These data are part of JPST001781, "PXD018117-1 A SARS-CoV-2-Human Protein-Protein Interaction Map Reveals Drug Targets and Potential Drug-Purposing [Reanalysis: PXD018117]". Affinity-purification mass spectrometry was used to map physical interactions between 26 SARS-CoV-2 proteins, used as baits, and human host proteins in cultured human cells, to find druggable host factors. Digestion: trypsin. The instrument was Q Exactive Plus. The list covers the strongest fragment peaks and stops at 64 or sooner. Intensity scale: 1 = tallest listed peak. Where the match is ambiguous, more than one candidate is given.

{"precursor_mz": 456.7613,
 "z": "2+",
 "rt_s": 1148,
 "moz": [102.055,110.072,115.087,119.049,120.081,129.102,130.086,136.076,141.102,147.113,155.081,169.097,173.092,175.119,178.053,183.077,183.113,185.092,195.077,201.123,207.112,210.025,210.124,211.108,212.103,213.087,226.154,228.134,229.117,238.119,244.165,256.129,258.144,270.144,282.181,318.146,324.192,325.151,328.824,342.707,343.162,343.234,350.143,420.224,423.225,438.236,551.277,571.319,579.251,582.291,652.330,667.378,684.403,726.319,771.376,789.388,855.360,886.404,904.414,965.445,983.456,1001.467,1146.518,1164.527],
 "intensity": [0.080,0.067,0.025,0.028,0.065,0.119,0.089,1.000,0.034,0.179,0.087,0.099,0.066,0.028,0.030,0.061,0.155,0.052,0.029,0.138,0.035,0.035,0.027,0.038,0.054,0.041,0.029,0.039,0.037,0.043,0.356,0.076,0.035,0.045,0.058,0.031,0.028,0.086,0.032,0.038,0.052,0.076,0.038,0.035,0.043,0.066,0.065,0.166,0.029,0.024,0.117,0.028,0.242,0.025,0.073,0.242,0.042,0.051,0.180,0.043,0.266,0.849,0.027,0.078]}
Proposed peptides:
1. EVLNNPVK, moderate, 65%
2. EVLNNVPK, very weak, 30%
The peaks leave doubt about the order of one residue pair.
Fragment matches for the first candidate:
ion	m/z
a1	102.055
y1-H2O	129.102
y1-NH3	130.086
y1	147.113
a2	201.123
b2-H2O	211.108
b2	229.117
b3-H2O	324.192
y6²⁺	342.707
y3	343.234
b4-H2O	438.236
y5	571.319
y6-NH3	667.378
y6	684.403
Probably mixed in: EAYPDHTQFEK (3+, m/z 455.54): y3 423.225, y5 652.330, y6 789.388, y7 904.414, y8 1001.467, y9 1164.527